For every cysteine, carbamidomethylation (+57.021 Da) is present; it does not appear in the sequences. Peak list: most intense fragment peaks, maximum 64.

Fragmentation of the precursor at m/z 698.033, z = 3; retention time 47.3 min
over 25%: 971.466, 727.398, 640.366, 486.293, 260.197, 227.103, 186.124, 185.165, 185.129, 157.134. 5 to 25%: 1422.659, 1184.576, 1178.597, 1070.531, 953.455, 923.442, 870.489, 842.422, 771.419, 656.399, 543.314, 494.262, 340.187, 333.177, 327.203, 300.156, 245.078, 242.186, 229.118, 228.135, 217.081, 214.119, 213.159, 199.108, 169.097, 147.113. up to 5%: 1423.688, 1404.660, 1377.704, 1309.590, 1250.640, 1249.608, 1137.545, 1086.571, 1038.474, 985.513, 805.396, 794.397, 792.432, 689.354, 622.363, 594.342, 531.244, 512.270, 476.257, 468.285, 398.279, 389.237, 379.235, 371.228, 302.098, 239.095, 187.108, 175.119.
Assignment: ALDEGKTKYTDVDGIPELK (0.99)
Modified residues: none | Monoisotopic mass: 2091.0736 Da | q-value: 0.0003 | Protein: aspartate transaminase (SAMN04488557_0821, A0A1I7MZB9) | Location: 56-74 | Observed mass: 2091.077 Da | Residues whose order the peaks leave open: A1-L2, E4-T7, G14-I15
Labelled peaks: y1 (147.113), y2 (260.197), y3 (389.237), y4 (486.293), y6 (656.399), y7 (771.419), y8 (870.489), y9 (985.513), y10 (1086.571), y11 (1249.608), y12 (1377.704), y12(2+) (689.354), b2 (185.129), b3 (300.156), y2-H2O (242.186), y3-H2O (371.228), y4-H2O (468.285), a2 (157.134), internal DEG (302.098), internal IPE (340.187), internal TKYT (494.262)
Probable co-eluting peptide: VLNVEDSPPVAEK, 2+, precursor 698.87. Ions: b2 (213.159), b3 (327.203), y5 (543.314), y6 (640.366), y7 (727.398), y8 (842.422), y9 (971.466), y10 (1070.531), y11 (1184.576)

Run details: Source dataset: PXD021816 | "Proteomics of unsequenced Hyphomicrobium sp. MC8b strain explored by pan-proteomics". Species: Hyphomicrobium sp. MC8b. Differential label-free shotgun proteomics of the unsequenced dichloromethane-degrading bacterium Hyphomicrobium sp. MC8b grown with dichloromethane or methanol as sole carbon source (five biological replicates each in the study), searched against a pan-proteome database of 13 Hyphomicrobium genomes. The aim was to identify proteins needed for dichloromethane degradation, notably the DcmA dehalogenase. The sample: strain: MC8b; material: cells; medium: mineral minimal medium; time: exponential phase; genome: PRJEB40967. Protein cleavage by trypsin. MS instrument: Q Exactive HF.